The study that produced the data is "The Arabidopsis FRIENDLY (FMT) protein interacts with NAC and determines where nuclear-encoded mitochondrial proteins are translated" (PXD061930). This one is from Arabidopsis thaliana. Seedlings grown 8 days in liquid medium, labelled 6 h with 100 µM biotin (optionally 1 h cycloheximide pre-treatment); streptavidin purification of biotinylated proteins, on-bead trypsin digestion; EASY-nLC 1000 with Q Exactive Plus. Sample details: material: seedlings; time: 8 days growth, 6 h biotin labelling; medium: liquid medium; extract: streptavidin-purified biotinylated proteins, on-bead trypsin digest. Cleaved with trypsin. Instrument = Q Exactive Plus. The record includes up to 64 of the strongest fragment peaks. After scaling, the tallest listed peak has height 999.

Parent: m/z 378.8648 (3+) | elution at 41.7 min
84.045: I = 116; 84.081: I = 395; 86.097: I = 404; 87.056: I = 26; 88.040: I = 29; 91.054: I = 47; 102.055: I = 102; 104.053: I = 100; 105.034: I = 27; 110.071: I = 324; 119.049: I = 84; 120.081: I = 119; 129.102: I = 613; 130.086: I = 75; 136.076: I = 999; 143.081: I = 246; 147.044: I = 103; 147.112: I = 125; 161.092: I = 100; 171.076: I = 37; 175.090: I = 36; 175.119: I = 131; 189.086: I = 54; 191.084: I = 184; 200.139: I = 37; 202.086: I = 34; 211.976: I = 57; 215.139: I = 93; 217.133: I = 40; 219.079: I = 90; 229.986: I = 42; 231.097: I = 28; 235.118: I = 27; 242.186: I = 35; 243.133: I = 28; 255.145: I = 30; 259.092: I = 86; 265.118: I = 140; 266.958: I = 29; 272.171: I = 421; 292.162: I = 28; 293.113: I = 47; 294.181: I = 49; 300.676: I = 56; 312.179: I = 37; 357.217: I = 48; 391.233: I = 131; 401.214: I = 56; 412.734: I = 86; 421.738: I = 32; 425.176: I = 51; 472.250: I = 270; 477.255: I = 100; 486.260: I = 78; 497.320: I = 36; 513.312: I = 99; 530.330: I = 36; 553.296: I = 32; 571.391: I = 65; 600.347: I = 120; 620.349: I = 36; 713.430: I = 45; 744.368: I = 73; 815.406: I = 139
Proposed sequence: YEELKAEPR - confident, 99%
Theoretical neutral mass: 1133.5717 Da
Cleavages seen: 8 of 8
Measured neutral mass: 1133.573 Da
Assigned peaks:
84.045: I = 116 (imm. E-H2O); 84.081: I = 395 (imm. K-NH3); 86.097: I = 404 (imm. L/I); 87.056: I = 26 (?); 88.040: I = 29 (?); 91.054: I = 47 (?); 102.055: I = 102 (imm. E); 104.053: I = 100 (?); 105.034: I = 27 (?); 110.071: I = 324 (?); 119.049: I = 84 (?); 120.081: I = 119 (?); 129.102: I = 613 (?); 130.086: I = 75 (?); 136.076: I = 999 (imm. Y); 143.081: I = 246 (?); 147.044: I = 103 (?); 147.112: I = 125 (?); 161.092: I = 100 (?); 171.076: I = 37 (?); 175.090: I = 36 (?); 175.119: I = 131 (y_1+); 189.086: I = 54 (?); 191.084: I = 184 (?); 200.139: I = 37 (internal KA); 202.086: I = 34 (?); 211.976: I = 57 (?); 215.139: I = 93 (internal EL-CO); 217.133: I = 40 (?); 219.079: I = 90 (?); 229.986: I = 42 (?); 231.097: I = 28 (internal EE-CO); 235.118: I = 27 (?); 242.186: I = 35 (internal LK); 243.133: I = 28 (internal EL); 255.145: I = 30 (y_2-NH3+); 259.092: I = 86 (internal EE); 265.118: I = 140 (a_2+); 266.958: I = 29 (?); 272.171: I = 421 (y_2+); 292.162: I = 28 (y_5-NH3++); 293.113: I = 47 (b_2+); 294.181: I = 49 (?); 300.676: I = 56 (y_5++); 312.179: I = 37 (?); 357.217: I = 48 (y_6++); 391.233: I = 131 (?); 401.214: I = 56 (y_3+); 412.734: I = 86 (y_7-H2O++); 421.738: I = 32 (y_7++); 425.176: I = 51 (?); 472.250: I = 270 (y_4+); 477.255: I = 100 (y_8-H2O++); 486.260: I = 78 (y_8++); 497.320: I = 36 (?); 513.312: I = 99 (?); 530.330: I = 36 (?); 553.296: I = 32 (?); 571.391: I = 65 (?); 600.347: I = 120 (y_5+); 620.349: I = 36 (?); 713.430: I = 45 (y_6+); 744.368: I = 73 (?); 815.406: I = 139 (?)